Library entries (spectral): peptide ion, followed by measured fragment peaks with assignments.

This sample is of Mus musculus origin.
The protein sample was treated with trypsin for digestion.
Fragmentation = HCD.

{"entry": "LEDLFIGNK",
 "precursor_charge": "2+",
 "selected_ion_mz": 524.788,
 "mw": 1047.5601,
 "mz_array": [120.0806, 129.1020, 137.7098, 148.0458, 148.0666, 148.0864, 148.1136, 151.1130, 173.4389, 188.9972, 215.1396, 243.1339, 261.1566, 309.1823, 318.1772, 358.1621, 376.1850, 431.2621, 578.3298, 799.4934, 806.4394, 860.3836, 935.4839, 950.4960, 1033.1273],
 "intensity_array": [37.16, 10.17, 8.97, 22.38, 100.00, 21.19, 10.71, 10.19, 85.69, 11.68, 54.00, 20.53, 15.58, 35.33, 40.11, 21.11, 18.53, 33.94, 24.18, 19.13, 48.12, 13.78, 29.96, 19.35, 14.65],
 "ion": ["imm F", "y1-H2O", "", "", "", "", "", "", "", "", "a2", "b2", "y2", "", "y3", "b3", "internal-DLF", "y4", "y5", "", "y7", "", "y8", "", ""]}
Est. probability: 99%